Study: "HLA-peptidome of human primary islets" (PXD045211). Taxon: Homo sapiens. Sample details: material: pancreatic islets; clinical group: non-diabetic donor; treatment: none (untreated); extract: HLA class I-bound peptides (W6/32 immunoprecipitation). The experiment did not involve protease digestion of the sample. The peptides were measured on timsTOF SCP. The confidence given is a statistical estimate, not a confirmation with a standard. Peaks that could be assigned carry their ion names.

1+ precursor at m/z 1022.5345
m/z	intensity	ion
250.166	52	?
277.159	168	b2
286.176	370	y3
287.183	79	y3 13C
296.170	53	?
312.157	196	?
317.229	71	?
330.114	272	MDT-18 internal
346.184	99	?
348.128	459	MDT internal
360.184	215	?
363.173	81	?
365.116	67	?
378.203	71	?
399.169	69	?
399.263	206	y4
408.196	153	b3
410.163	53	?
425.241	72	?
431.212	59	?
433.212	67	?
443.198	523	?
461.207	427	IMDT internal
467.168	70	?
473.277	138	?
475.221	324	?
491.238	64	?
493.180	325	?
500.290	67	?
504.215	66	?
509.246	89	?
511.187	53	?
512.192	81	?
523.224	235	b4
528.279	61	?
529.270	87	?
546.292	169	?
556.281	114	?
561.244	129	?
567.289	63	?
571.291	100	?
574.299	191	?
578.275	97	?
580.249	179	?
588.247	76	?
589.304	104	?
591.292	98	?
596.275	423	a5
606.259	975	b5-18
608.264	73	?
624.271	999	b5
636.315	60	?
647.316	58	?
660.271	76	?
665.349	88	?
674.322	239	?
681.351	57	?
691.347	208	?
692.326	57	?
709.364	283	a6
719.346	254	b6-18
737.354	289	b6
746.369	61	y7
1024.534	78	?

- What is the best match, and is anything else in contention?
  {"YIMDTLPGL": "firm, 99%"}

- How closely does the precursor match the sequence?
  The mass error is +11.5 ppm, as the calculated m/z is 1022.5227.

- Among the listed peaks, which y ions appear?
  y3, y4 and y7.

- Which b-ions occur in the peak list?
  b2, b3, b4, b5 and b6.

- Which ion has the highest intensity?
  At m/z 624.271: b5, corresponding to the first 5 residues (YIMDT), charge 1+.